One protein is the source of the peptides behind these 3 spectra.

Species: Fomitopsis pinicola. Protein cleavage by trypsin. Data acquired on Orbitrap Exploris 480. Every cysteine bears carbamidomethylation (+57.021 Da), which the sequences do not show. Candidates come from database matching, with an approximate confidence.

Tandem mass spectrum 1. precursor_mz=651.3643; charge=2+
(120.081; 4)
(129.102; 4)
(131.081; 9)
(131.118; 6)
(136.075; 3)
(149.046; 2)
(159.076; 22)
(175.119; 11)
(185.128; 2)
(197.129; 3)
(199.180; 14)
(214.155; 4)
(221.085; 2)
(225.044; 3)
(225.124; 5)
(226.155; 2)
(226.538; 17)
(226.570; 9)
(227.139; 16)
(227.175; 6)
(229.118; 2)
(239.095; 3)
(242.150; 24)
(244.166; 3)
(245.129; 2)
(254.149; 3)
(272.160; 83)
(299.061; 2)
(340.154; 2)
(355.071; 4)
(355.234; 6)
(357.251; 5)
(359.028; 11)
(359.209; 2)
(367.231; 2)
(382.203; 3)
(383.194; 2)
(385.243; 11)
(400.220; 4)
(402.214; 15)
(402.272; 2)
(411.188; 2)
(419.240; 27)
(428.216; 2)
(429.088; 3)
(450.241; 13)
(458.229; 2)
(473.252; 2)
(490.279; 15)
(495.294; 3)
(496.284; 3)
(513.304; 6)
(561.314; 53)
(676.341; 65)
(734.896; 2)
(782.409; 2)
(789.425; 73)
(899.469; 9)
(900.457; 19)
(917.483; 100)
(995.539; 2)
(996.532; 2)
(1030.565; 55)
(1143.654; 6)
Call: SAIIQIDAAPFR
Posterior probability: 99%
Matched peaks: {"175.119": "y1", "419.240": "y3", "490.279": "y4", "561.314": "y5", "676.341": "y6", "789.425": "y7", "917.483": "y8", "1030.565": "y9", "1143.654": "y10", "159.076": "b2", "272.160": "b3", "385.243": "b4", "513.304": "b5", "402.214": "y3-NH3", "473.252": "y4-NH3", "899.469": "y8-H2O", "900.457": "y8-NH3", "450.241": "y8-H2O++", "254.149": "b3-H2O", "367.231": "b4-H2O", "495.294": "b5-H2O", "131.081": "a2", "244.166": "a3", "357.251": "a4", "185.128": "internal-AI", "199.180": "internal-II-CO", "214.155": "internal-IQ-CO", "227.175": "internal-II", "229.118": "internal-ID", "242.150": "internal-IQ", "245.129": "internal-PF", "355.234": "internal-IIQ", "428.216": "internal-QIDA", "120.081": "immonium F"}

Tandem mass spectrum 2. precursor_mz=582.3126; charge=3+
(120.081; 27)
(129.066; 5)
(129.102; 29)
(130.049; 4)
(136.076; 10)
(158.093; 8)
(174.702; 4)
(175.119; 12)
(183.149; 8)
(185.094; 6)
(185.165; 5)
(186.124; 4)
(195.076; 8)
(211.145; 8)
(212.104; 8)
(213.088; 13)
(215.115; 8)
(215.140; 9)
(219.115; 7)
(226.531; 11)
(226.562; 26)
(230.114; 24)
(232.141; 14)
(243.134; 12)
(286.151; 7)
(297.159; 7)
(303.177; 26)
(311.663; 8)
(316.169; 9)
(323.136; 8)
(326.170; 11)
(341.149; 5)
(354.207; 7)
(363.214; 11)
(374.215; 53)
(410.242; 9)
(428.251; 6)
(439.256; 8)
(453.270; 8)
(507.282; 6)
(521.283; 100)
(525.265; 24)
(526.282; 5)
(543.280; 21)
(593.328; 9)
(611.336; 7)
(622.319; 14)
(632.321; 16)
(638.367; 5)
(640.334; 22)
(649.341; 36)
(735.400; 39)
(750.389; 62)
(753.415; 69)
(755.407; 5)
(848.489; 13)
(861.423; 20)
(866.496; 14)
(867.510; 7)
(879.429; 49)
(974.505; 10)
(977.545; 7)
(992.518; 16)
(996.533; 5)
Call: EGKIDPLLETQFAAGR
Posterior probability: 99%
Matched peaks: {"175.119": "y1", "232.141": "y2", "303.177": "y3", "374.215": "y4", "521.283": "y5", "649.341": "y6", "750.389": "y7", "879.429": "y8", "992.518": "y9", "428.251": "b4", "543.280": "b5", "640.334": "b6", "753.415": "b7", "866.496": "b8", "158.093": "y1-NH3", "215.115": "y2-NH3", "286.151": "y3-NH3", "632.321": "y6-NH3", "861.423": "y8-H2O", "974.505": "y9-H2O", "297.159": "b3-H2O", "410.242": "b4-H2O", "525.265": "b5-H2O", "622.319": "b6-H2O", "311.663": "b6-H2O++", "735.400": "b7-H2O", "848.489": "b8-H2O", "129.066": "internal-AG", "183.149": "internal-PL-CO", "185.094": "internal-DP-CO", "186.124": "internal-GK", "211.145": "internal-PL", "212.104": "internal-TQ-H2O", "213.088": "internal-DP", "215.140": "internal-LE-CO", "219.115": "internal-FA", "230.114": "internal-TQ", "243.134": "internal-LE", "326.170": "internal-IDP", "439.256": "internal-IDPL", "453.270": "internal-PLLE", "120.081": "immonium F"}

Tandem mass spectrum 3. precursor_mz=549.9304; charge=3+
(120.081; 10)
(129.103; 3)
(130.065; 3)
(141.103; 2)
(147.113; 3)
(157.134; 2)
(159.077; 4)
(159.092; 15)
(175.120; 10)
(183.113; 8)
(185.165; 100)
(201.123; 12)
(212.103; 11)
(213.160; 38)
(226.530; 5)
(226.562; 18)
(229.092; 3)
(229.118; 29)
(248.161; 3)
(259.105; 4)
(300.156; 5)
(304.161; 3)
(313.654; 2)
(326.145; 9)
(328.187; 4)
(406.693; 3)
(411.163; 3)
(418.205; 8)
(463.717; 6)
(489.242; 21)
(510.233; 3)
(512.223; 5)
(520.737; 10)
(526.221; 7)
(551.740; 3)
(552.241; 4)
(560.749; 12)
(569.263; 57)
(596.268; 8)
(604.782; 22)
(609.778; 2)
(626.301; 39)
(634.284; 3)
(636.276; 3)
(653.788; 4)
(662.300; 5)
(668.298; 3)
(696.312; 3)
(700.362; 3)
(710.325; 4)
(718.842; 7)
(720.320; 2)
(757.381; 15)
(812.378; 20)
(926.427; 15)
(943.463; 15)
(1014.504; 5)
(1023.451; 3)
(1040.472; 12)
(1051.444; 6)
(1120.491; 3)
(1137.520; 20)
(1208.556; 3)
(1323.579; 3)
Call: LDSGNFAWGSEHVTK
Posterior probability: 99%
Matched peaks: {"147.113": "y1", "248.161": "y2", "700.362": "y6", "757.381": "y7", "943.463": "y8", "1014.504": "y9", "229.118": "b2", "634.284": "b6", "129.103": "y1-H2O", "463.717": "y8-NH3++", "201.123": "a2", "259.105": "internal-SGN", "411.163": "internal-GSEH", "120.081": "immonium F", "159.092": "immonium W"}

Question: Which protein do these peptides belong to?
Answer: 40S ribosomal protein S8 (FOMPIDRAFT_1022771, S8ECE6, Fomitopsis schrenkii).

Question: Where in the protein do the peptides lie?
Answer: LDSGNFAWGSEHVTK (60-74), SAIIQIDAAPFR (99-110), EGKIDPLLETQFAAGR (154-169).

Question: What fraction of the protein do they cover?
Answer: Coverage: 43 of 212 residues, 20%.